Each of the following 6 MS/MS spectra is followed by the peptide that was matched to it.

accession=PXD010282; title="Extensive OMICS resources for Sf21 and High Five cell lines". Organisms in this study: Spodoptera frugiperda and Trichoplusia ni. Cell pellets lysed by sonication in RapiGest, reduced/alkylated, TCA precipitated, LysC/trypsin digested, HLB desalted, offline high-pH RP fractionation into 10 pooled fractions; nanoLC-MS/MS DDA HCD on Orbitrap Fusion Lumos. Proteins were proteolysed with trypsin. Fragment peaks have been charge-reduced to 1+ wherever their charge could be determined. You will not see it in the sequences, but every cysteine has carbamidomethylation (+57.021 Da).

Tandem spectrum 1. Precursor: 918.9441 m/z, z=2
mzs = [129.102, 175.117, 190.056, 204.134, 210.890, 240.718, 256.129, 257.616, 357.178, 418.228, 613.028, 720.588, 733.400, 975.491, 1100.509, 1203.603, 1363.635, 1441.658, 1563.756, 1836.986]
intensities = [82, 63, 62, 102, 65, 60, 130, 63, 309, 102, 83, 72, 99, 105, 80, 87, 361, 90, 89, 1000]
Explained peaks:
| m/z | ion |
|---|---|
| 129.10 | y1-H2O |
| 204.13 | y2 |
| 256.13 | b3-H2O |
| 357.18 | b4-H2O |
| 418.23 | y4 |
| 733.40 | y7 |
| 975.49 | y9 |
| 1203.60 | y11 |
| 1363.64 | y12 |
| 1563.76 | y14 |
Proposed peptide: SSVTVCDINQAMLDVGK, strong
Backbone bonds with an ion: 7 of 16

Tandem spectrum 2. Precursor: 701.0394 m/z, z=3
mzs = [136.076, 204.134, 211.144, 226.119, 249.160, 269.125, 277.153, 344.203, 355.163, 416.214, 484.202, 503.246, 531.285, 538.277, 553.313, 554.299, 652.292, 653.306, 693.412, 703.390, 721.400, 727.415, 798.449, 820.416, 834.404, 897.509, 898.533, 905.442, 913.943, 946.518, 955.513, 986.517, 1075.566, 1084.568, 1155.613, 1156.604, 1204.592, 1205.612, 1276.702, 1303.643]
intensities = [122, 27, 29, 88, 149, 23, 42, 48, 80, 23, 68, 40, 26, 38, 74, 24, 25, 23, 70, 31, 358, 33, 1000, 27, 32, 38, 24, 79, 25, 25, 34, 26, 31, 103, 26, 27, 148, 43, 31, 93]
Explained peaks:
| m/z | ion |
|---|---|
| 211.14 | internal-LP |
| 226.12 | internal-PQ |
| 269.13 | b2-NH3 |
| 277.15 | b5++ |
| 355.16 | internal-PQE |
| 484.20 | internal-PQEE |
| 531.29 | y5 |
| 538.28 | b10++ |
| 553.31 | b5 |
| 652.29 | internal-PAPQEE |
| 703.39 | b7-H2O |
| 721.40 | b7 |
| 798.45 | y8 |
| 897.51 | y9 |
| 946.52 | b9 |
| 986.52 | y19++ |
| 1075.57 | b10 |
| 1155.61 | y11 |
| 1204.59 | b11 |
| 1303.64 | b12 |
Proposed peptide: ERPGLPAPQEEVPGLAVGER, strong
Backbone bonds with an ion: 8 of 19

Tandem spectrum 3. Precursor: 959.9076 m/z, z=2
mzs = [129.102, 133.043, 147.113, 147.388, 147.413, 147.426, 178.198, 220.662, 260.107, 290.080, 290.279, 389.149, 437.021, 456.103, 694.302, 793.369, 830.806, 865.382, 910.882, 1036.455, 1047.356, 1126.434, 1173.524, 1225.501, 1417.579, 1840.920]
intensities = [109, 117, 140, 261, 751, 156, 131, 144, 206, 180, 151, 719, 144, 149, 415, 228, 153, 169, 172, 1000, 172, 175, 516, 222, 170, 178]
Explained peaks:
| m/z | ion |
|---|---|
| 129.10 | y1-H2O |
| 133.04 | imm(C(cam)) |
| 147.11 | y1 |
| 260.11 | b2 |
| 290.08 | internal-CE |
| 389.15 | b3 |
| 694.30 | y5 |
| 793.37 | y6 |
| 1036.46 | y9 |
| 1173.52 | y10 |
| 1417.58 | y12 |
Proposed peptide: VCEIDEHGDAVCNCIK, very strong
Backbone bonds with an ion: 8 of 15

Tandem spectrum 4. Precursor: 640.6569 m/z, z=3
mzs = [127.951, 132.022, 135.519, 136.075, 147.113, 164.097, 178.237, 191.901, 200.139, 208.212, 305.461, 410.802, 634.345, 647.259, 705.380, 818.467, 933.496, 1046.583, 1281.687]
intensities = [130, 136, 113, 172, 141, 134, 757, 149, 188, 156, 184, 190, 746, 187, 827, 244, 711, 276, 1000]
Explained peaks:
| m/z | ion |
|---|---|
| 147.11 | y1 |
| 634.35 | y6 |
| 647.26 | b6 |
| 705.38 | y7 |
| 818.47 | y8 |
| 933.50 | y9 |
| 1046.58 | y10 |
Proposed peptide: GCQMGLNILDLAASEVTK, strong
Backbone bonds with an ion: 7 of 17

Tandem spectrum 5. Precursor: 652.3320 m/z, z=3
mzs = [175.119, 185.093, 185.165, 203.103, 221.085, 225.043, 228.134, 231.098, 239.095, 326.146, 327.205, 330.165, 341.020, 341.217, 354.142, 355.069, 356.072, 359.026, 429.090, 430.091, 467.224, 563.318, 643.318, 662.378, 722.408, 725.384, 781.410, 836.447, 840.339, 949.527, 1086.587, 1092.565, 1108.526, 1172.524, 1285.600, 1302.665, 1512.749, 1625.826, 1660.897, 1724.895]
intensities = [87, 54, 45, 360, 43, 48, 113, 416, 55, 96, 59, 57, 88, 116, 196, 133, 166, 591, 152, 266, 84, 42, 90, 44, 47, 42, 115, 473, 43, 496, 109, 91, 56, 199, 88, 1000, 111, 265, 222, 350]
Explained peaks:
| m/z | ion |
|---|---|
| 203.10 | a2 |
| 231.10 | b2 |
| 327.21 | internal-VLN |
| 330.17 | b3 |
| 341.22 | internal-LNL |
| 643.32 | y11++ |
| 840.34 | y7 |
| 1108.53 | y10-CH4SO |
| 1172.52 | y10 |
| 1285.60 | y11 |
| 1512.75 | y13 |
| 1625.83 | y14 |
| 1660.90 | y15-CH4SO |
| 1724.90 | y15 |
Proposed peptide: TEVLNLLGFKQDEM(ox)SSK, strong
Backbone bonds with an ion: 6 of 16

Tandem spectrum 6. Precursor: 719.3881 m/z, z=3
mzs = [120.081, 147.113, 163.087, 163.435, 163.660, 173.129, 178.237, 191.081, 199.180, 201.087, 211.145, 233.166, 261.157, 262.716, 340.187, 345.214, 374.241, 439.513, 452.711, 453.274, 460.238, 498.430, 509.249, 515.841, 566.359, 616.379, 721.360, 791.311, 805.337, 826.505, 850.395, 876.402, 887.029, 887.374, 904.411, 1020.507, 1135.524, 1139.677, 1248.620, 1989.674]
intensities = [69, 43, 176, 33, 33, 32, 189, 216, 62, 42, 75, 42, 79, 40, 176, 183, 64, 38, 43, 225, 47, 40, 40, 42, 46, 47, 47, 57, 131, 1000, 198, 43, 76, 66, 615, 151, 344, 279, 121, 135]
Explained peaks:
| m/z | ion |
|---|---|
| 147.11 | y1 |
| 199.18 | a2 |
| 201.09 | internal-AE |
| 211.15 | internal-LP |
| 261.16 | y2 |
| 340.19 | internal-ELP |
| 374.24 | y3 |
| 453.27 | internal-ELPL |
| 566.36 | internal-PLELI |
| 805.34 | b7 |
| 826.51 | y7 |
| 904.41 | b8 |
| 1139.68 | y10 |
Proposed peptide: IIDM(ox)SDNVIAELPLELINK, strong
Backbone bonds with an ion: 7 of 18